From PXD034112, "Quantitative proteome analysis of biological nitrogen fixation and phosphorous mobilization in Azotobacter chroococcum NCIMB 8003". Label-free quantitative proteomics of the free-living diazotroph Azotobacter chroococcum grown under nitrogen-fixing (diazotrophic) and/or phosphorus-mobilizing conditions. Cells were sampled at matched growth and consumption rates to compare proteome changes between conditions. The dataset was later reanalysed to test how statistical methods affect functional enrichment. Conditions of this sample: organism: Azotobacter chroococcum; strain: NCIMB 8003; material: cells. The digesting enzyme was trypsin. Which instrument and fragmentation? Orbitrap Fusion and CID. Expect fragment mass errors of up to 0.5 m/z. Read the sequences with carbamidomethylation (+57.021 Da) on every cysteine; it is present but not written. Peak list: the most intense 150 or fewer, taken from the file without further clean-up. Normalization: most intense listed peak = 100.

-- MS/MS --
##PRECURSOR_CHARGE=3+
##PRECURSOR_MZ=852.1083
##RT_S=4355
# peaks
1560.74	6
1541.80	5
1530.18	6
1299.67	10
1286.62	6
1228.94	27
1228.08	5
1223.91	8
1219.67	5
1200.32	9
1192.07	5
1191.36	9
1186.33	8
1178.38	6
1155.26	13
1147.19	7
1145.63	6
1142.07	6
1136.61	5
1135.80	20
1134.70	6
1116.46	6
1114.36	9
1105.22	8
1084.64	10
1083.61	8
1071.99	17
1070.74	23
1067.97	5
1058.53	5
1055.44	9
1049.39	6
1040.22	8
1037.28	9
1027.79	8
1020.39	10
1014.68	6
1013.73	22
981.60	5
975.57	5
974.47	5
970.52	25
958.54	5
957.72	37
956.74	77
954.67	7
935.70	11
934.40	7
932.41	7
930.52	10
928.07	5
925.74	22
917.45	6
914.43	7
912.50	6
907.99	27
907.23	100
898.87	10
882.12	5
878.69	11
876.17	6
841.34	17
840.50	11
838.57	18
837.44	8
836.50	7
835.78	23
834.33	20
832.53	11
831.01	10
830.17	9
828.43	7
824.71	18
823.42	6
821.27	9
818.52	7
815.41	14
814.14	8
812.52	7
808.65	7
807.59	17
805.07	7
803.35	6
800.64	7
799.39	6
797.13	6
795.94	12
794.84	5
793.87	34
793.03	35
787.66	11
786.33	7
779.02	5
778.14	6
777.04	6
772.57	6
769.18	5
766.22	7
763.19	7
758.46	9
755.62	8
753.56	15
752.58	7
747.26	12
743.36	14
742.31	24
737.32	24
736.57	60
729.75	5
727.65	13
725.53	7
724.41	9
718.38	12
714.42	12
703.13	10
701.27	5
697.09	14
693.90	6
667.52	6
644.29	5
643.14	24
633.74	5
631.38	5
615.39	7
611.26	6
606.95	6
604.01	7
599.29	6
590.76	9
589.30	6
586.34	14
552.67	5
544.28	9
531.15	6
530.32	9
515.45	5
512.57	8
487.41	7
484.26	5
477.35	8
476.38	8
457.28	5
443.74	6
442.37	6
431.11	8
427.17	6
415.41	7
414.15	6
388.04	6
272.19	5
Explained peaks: 599.29 (y5), 1055.44 (y9), 736.57 (y12²⁺ +PRY), 793.03 (y13²⁺ +I), 907.23 (y15²⁺ +VE), 956.74 (y16²⁺ +V), 1070.74 (y18²⁺ +DL), 1228.08 (y21²⁺ +GEE), 530.32 (b5), 643.14 (b6 +L), 742.31 (b7 +V), 970.52 (b9 +VE), 1083.61 (b10 +I), 590.76 (b11²⁺ +P), 1071.99 (b19²⁺), 1200.32 (b21²⁺ +EQ), 724.41 (b7-H2O), 841.34 (y7 or b8), 644.29 (b6 isotope), 743.36 (b7 isotope)
First choice: VGEEDLVVEIPRYTLNQVSEQH
Certainty: 0.99
Molecular formula: C111H176N30O39; Matched intensity: 29%; Bonds covered: 12 of 21; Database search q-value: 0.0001